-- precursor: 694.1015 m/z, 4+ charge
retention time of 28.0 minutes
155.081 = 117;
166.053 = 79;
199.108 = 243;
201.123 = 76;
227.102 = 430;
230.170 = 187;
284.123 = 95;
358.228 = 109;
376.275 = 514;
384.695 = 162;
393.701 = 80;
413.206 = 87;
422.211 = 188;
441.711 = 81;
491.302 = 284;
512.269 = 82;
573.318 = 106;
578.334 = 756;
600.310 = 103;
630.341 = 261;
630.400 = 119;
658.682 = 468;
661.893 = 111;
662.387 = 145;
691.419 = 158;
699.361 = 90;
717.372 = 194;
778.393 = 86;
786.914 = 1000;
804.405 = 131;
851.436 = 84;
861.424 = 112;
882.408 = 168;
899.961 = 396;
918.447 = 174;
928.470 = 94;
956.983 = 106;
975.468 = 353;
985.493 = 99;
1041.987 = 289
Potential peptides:
1) (tmt)-QTGGGSSGGGPEPTRPEWDISDK(tmt) - almost certain, 99%
Modified residues: a TMT 6/10/11-plex tag on the N-terminus and a TMT 6/10/11-plex tag on K23 | Calculated mass: 2772.3720 Da | Error: +1.7 ppm | Cleavages seen: 15 of 22 | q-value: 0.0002 | From protein: Protein HflK (hflK, A0A6P1ZMT4) | Location: 15-37 | Observed mass: 2772.377 Da
Peak identities:
- y1, 376.275
- y2, 491.302
- y3, 578.334
- y4, 691.419
- y11(2+), 786.914
- y12(2+), 851.436
- y13(2+), 899.961
- y13(3+), 600.310
- y14(2+), 928.470
- y15(2+), 956.983
- y16(2+), 985.493
- b1, 358.228
- b4, 573.318
- b5, 630.341
- b6, 717.372
- b7, 804.405
- b8, 861.424
- b9, 918.447
- b10, 975.468
- b15(2+), 778.393
- b19(2+), 1041.987
- b6-H2O, 699.361
- internal-GP, 155.081
- internal-PT, 199.108
- internal-IS, 201.123
- internal-PE, 227.102
- internal-GPE, 284.123
- whole tag, 230.170

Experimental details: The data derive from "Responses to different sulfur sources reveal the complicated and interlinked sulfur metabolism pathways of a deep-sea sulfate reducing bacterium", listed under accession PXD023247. Species sampled: Oceanidesulfovibrio marinus. Recorded for this sample: run type: fraction series; strain: CS1; material: cells. Peptides were produced with trypsin as the protease. For these measurements the instrument was Q Exactive Plus and fragmentation was done by HCD.